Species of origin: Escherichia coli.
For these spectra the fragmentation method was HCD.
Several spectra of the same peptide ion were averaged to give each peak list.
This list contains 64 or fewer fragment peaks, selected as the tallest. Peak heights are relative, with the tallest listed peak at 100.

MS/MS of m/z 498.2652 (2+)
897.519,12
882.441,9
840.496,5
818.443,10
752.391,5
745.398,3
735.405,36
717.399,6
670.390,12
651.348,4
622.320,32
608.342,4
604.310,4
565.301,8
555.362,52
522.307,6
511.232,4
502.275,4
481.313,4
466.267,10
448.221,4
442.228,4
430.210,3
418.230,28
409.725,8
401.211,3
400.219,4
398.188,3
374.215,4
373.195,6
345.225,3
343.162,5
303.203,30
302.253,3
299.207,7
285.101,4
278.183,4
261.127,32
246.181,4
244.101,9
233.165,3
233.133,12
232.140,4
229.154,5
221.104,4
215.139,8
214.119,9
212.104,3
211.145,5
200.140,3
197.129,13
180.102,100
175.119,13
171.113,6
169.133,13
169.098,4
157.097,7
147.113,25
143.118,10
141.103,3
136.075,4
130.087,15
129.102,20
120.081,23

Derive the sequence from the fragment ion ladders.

A neutral mass of 994.516 Da follows from the precursor at m/z 498.2652 with charge 2+.

y-ion series, C-terminus onward, starting at 19.018 (water plus a proton):
y1 147.113: +128.095 = K
y2 246.181: +99.068 = V
y3 303.203: +57.022 = G
y4 418.230: +115.027 = perhaps D
y5 565.301: +147.071 = F
y6 622.320: +57.019 = G
y7 735.405: +113.085 = L/I
y8 882.441: +147.036 = M(+15.99)
Interval from the last y ion to the full peptide (MH+): 113.08 = L/I

b ions in order from the N-terminus, measured from a proton (1.007):
b2 261.127: +260.120 = tentatively L/I + M(+15.99), or P + Y, order unknown
b3 374.215: +113.088 = L/I

Together the steps give LM[+15.9949]LGF[gap 115.027]GVK, with each open stretch written as its mass. L stands for leucine or isoleucine, which have the same mass.

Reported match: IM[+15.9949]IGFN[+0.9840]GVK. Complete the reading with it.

The gap of 115.027 is N[+0.9840], calculated 115.027.
Calculated mass 994.516 Da; observed 994.516 Da.

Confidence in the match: very strong, 99%
Marked peaks: imm(F) 120.081; y1-H2O 129.102; y1-NH3 130.087; y1 147.113; b2-CH4SO 197.129; y2-NH3 229.154; a2 233.133; y2 246.181; b2 261.127; y3 303.203; b3 374.215; y4-H2O 400.219; y4 418.230; parent-CH4SO²⁺ 466.267; y5 565.301; y6 622.320; y7 735.405; y8-CH4SO 818.443; y8 882.441